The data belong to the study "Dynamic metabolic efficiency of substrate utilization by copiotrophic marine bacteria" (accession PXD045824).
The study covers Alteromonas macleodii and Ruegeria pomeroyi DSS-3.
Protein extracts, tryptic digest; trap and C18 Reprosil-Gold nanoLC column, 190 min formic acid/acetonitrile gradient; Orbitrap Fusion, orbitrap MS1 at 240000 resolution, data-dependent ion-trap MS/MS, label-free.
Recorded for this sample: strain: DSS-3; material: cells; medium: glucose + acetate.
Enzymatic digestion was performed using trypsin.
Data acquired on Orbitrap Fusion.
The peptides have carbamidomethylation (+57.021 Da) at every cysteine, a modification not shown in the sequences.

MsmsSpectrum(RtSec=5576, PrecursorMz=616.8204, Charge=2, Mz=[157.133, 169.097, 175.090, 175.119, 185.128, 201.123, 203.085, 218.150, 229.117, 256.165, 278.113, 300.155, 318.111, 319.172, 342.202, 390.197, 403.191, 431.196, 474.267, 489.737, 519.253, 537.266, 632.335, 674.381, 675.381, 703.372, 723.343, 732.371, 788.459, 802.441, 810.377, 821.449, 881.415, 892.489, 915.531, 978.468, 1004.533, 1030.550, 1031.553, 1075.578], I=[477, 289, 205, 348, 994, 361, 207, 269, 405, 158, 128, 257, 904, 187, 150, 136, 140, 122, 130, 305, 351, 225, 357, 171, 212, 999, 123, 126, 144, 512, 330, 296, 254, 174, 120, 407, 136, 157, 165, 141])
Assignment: MADLVAIAESGR
Confidence: 99%
Modifications: none
Formula: C51H89N15O18S
Theoretical neutral mass: 1231.6231 Da
Matched intensity: 42%
Bonds covered: 8 of 11
Species: Ruegeria pomeroyi
Peak labels:
m/z 175.119: y1
m/z 319.172: y3
m/z 519.253: y5
m/z 632.335: y6
m/z 703.372: y7
m/z 802.441: y8
m/z 915.531: y9
m/z 1030.550: y10
m/z 203.085: b2
m/z 318.111: b3
m/z 431.196: b4
m/z 175.090: a2
m/z 300.155: internal-ADL
m/z 1031.553: y10 M+1
Probably co-isolated: IAAPASWFGDAK, 2+, precursor 617.32. Ions: b2 185.128, y2 218.150, b3 256.165, y4 390.197, y5 537.266, y6 723.343, y7 810.377, y8 881.415, y9 978.468